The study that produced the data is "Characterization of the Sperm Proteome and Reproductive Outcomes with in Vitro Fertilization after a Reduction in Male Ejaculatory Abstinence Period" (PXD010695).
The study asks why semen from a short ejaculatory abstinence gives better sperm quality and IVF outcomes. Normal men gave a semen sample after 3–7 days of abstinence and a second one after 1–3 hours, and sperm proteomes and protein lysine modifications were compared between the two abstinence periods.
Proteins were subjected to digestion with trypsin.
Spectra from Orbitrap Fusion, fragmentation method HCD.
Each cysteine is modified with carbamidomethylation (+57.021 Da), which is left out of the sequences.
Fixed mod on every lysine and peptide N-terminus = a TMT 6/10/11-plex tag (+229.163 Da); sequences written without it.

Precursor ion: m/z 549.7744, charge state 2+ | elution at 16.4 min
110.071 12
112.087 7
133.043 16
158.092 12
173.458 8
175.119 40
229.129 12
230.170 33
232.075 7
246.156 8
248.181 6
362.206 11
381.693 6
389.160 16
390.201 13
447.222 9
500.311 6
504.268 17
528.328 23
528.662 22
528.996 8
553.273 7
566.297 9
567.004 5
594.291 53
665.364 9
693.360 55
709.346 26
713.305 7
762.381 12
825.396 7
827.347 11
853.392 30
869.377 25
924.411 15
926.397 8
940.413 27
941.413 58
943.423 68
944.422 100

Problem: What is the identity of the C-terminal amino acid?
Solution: Residue: arginine (R).

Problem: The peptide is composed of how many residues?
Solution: Number of residues: 7.

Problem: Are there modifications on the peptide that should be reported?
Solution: Negative.

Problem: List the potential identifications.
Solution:
1. CGFVCAR: near certain

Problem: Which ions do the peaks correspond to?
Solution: 112.087 R-17 immonium, 133.043 C(cam) immonium, 158.092 y1-17, 175.119 y1, 229.129 y2-17, 230.170 cleaved tag, 246.156 y2, 362.206 a1, 389.160 y3-17, 390.201 b1, 447.222 b2, 566.297 a3, 594.291 b3, 665.364 a4, 693.360 b4, 709.346 y6, 825.396 a5, 853.392 b5